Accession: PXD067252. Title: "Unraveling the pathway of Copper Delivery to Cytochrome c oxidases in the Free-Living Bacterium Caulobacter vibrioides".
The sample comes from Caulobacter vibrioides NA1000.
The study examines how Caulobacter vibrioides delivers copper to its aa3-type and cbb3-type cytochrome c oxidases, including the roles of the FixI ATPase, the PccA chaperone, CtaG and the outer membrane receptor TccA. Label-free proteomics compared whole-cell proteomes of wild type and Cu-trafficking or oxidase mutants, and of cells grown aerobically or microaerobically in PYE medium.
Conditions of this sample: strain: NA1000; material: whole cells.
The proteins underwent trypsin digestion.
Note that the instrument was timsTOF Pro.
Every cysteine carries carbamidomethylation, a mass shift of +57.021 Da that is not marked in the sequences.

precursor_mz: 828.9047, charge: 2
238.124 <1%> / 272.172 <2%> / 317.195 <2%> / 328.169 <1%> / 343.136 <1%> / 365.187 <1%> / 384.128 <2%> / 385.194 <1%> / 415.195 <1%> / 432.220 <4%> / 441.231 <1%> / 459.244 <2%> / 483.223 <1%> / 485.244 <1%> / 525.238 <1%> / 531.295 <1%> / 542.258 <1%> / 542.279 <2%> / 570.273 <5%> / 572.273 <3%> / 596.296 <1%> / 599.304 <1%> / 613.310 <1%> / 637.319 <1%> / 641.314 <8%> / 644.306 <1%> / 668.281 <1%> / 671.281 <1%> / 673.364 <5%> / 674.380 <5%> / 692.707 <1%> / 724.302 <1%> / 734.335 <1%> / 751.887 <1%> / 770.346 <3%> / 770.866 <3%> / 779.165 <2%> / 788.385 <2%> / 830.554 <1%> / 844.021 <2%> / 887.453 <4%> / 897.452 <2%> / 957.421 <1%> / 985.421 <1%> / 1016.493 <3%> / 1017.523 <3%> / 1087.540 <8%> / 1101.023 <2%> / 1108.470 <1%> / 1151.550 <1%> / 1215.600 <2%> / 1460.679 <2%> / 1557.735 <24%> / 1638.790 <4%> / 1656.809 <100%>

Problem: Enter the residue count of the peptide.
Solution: 17 residues.

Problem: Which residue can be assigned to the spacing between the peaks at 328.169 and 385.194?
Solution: They sit 57.025 apart, and that matches glycine (G) (residue mass 57.021).

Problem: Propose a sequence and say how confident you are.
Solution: VPMGGQAEVDAAVDAAR
Posterior probability: 0.99
Other candidates: n/a

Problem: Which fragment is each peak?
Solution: precursor at 1656.809; y16 at 1557.735; b7 at 641.314; y11 at 1087.540; y7 at 673.364; b6 at 570.273; y9 at 887.453; y4 at 432.220; y10 at 1016.493; y16-NH3 2+ at 770.866; b8 at 770.346; y8 at 788.385; a6 at 542.279; y12 at 1215.600; y15 at 1460.679; y3 at 317.195; b4 at 385.194; a7 at 613.310; b3 at 328.169; y12-H2O 2+ at 599.304; y4-NH3 at 415.195; y5 at 531.295

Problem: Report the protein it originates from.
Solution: Alpha-ketoglutaric semialdehyde dehydrogenase xylA (xylA, A0A0H3C801), residues 35 to 51.

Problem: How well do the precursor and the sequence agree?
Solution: Since the calculated m/z is 828.9041, the error works out to +0.7 ppm.